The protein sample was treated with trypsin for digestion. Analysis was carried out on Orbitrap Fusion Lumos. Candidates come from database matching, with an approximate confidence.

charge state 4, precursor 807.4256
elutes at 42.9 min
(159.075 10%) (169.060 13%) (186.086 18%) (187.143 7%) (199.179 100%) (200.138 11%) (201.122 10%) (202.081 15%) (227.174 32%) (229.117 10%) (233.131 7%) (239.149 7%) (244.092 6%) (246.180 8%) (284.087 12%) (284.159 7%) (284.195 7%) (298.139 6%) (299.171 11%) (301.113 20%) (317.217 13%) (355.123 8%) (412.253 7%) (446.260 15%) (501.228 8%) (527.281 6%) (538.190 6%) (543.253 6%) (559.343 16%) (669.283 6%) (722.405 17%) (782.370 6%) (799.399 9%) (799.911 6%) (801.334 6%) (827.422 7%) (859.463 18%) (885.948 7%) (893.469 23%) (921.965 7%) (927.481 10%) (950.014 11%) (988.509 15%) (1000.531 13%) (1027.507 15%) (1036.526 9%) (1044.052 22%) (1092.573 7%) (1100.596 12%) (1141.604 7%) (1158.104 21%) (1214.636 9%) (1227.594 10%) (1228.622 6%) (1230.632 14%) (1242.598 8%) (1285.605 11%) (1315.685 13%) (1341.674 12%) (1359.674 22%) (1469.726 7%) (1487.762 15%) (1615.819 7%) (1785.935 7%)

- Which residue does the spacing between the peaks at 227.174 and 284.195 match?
  They sit 57.021 apart, and that matches glycine (G) (residue mass 57.021).

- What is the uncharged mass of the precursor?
  Subtract 1.00728 from the m/z and multiply the result by 4: 3225.673 Da.

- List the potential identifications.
  LLGQDASNIDLSTLGLQKEELEHYLEAVK
ID confidence: 0.90

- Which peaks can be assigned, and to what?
  246.180 (y2), 317.217 (y3), 446.260 (y4), 559.343 (y5), 722.405 (y6), 859.463 (y7), 988.509 (y8), 1230.632 (y10), 1359.674 (y11), 1487.762 (y12), 1615.819 (y13), 1785.935 (y15), 893.469 (y15++), 950.014 (y16++), 1000.531 (y17++), 1044.052 (y18++), 1100.596 (y19++), 1158.104 (y20++), 227.174 (b2), 284.195 (b3), 412.253 (b4), 527.281 (b5), 1027.507 (b10), 1341.674 (y11-H2O), 799.911 (y13-NH3++), 782.370 (b8-NH3), 199.179 (a2), 159.075 (internal-AS), 186.086 (internal-GQ), 201.122 (internal-LS), 202.081 (internal-SN), 229.117 (internal-ID), 244.092 (internal-QD), 299.171 (internal-LGQ), 301.113 (internal-GQD), 543.253 (internal-LEHY)